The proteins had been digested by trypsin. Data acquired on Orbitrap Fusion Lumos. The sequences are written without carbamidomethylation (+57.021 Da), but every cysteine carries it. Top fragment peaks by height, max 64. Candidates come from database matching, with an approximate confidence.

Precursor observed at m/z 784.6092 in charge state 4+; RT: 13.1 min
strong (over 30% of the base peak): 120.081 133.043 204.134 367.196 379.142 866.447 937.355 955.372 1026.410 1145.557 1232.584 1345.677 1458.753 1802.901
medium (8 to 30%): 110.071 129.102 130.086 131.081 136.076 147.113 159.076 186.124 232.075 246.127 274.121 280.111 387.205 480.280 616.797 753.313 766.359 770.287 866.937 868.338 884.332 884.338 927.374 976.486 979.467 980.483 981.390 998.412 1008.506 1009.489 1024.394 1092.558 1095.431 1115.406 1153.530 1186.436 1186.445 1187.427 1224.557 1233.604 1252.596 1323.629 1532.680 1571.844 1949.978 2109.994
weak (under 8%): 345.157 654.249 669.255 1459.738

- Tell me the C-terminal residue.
  K (lysine).

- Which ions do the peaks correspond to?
  147.113 [y1], 204.134 [y2], 367.196 [y3], 480.280 [y4], 1008.506 [y9], 1145.557 [y10], 1232.584 [y11], 616.797 [y11(2+)], 1345.677 [y12], 1458.753 [y13], 1571.844 [y14], 866.447 [y15(2+)], 1802.901 [y16], 1949.978 [y17], 2109.994 [y18], 1532.680 [y27(2+)], 159.076 [b2], 669.255 [b6], 770.287 [b7], 884.338 [b8], 955.372 [b9], 1026.410 [b10], 1186.445 [b11], 129.102 [y1-18], 130.086 [y1-17], 186.124 [y2-18], 937.355 [b9-18], 131.081 [a2], 927.374 [a9], 998.412 [a10], 232.075 [AC internal], 246.127 [CI-28 internal], 274.121 [CI internal], 345.157 [ACI internal], 379.142 [ACF internal], 387.205 [CIL internal], 110.071 [immonium H], 120.081 [immonium F], 133.043 [immonium C(cam)], 136.076 [immonium Y]

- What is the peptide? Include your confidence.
  ASEEDHTNAACFACILLSHGEENVIYGK
Match confidence: very high

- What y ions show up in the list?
  y1, y2, y3, y4, y9, y10, y11, y12, y13, y14, y15, y16, y17, y18 and y27.

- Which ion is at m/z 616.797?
  At m/z 616.797: y11(2+), corresponding to the last 11 residues (SHGEENVIYGK), charge 2+.